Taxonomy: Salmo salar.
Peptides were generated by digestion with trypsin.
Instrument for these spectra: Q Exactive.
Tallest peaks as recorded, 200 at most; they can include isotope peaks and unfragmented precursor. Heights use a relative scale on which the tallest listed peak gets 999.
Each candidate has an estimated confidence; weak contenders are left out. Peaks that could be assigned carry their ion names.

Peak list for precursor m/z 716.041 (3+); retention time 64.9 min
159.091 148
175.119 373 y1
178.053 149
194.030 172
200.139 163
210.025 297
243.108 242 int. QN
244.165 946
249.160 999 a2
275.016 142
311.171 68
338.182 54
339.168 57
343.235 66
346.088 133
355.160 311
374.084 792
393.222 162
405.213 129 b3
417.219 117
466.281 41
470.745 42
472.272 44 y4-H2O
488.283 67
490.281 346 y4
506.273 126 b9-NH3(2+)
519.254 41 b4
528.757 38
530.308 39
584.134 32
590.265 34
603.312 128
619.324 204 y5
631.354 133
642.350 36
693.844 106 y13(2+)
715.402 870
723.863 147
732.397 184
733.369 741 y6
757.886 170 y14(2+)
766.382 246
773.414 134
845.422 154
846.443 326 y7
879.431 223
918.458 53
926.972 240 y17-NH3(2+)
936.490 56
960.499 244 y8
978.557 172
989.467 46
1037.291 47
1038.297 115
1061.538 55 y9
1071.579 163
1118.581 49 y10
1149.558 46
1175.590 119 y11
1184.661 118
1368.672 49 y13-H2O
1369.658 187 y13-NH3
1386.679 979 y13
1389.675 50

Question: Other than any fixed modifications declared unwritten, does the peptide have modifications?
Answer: None.

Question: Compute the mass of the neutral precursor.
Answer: Computed: 2145.101 Da. Method: (m/z − 1.00728) × 3.

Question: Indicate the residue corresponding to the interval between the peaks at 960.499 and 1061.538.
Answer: The gap comes to 101.039. The residue that fits is threonine (T), residue mass 101.048.

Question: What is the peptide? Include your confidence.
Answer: YIQNIKPNGGTNINEALMR [0.99]

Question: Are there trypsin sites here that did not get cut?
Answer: None were missed.

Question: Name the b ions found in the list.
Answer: b3 and b4.

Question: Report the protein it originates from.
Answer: Inter-alpha-trypsin inhibitor heavy chain H2 (LOC106609267, A0A1S3SG78), residues 367 to 385 (other genes whose proteins hold it: 1).